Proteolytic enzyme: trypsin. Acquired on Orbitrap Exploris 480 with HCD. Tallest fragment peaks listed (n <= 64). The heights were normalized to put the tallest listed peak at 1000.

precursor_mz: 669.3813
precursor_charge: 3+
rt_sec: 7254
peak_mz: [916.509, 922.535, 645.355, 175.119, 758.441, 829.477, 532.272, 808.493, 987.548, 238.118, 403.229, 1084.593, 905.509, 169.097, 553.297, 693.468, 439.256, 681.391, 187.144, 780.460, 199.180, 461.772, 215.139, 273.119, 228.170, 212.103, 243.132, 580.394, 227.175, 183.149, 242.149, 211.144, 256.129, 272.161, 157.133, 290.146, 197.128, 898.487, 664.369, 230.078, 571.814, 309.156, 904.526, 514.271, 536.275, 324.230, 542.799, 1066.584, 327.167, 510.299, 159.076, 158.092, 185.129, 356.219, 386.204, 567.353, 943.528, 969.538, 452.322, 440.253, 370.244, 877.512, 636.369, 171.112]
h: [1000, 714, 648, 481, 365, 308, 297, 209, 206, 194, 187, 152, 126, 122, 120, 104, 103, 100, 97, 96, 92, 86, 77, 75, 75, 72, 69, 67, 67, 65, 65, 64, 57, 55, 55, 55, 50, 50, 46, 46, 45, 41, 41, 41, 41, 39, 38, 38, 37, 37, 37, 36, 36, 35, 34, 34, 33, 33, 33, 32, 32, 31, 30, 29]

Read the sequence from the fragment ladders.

From precursor m/z 669.3813 and charge 3+, the neutral mass comes to 2005.122 Da.

With water plus a proton (19.018) as the starting point, the y ladder from the C-terminus reads:
y1 175.119: +156.101 = R
y2 290.146: +115.027 = D
y3 403.229: +113.083 = L/I
y4 532.272: +129.043 = E
y5 645.355: +113.083 = L/I
y6 758.441: +113.086 = L/I
y7 829.477: +71.036 = A
y8 916.509: +87.032 = S
y9 987.548: +71.039 = A
y10 1084.593: +97.045 = P
Step from the final y ion to the whole peptide (MH+): 921.54 = a gap that this step does not resolve

The b-ion series, read from the N-terminus, with a start of 1.007 (one proton):
b 242.149: +241.142 = a gap that could be L/I + Q
b 370.244: +128.095 = K
b 693.468: +323.224 = a gap that this step does not resolve
b 808.493: +115.025 = D
b 922.535: +114.042 = N

Sequence with mass gaps: [gap 241.142]K[gap 323.224]DNPASALLELDR. Any L could be I.

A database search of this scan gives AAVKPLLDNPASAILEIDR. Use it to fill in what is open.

AAV weighs 241.143, for the gap of 241.142.
PLL weighs 323.221, for the gap of 323.224.
Total: 2005.121 Da calculated, 2005.122 Da from the precursor.

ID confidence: confident, 99%
Labelled peaks:
* 157.133 = int. AI-CO
* 158.092 = y1-NH3
* 159.076 = int. AS
* 169.097 = int. PA
* 171.112 = int. AV
* 175.119 = y1
* 183.149 = int. PL-CO
* 185.129 = int. AI
* 199.180 = int. LL-CO
* 211.144 = int. PL
* 212.103 = int. NP
* 215.139 = int. LE-CO
* 227.175 = int. LL
* 228.170 = int. VK
* 230.078 = int. DN
* 238.118 = int. PAS-H2O
* 242.149 = b3
* 243.132 = int. LE
* 256.129 = int. PAS
* 272.161 = int. SAI
* 273.119 = y2-NH3
* 290.146 = y2
* 324.230 = int. PLL
* 327.167 = int. PASA
* 356.219 = int. ILE
* 370.244 = b4
* 386.204 = y3-NH3
* 403.229 = y3
* 439.256 = int. PLLD
* 440.253 = int. PASAI
* 452.322 = int. KPLL
* 461.772 = b9++
* 510.299 = b10++
* 532.272 = y4
* 542.799 = y10++
* 553.297 = int. PLLDN
* 645.355 = y5
* 681.391 = b14++
* 693.468 = b7
* 758.441 = y6
* 808.493 = b8
* 829.477 = y7
* 904.526 = b9-H2O
* 905.509 = b9-NH3
* 916.509 = y8
* 922.535 = b9
* 969.538 = y9-H2O
* 987.548 = y9
* 1066.584 = y10-H2O
* 1084.593 = y10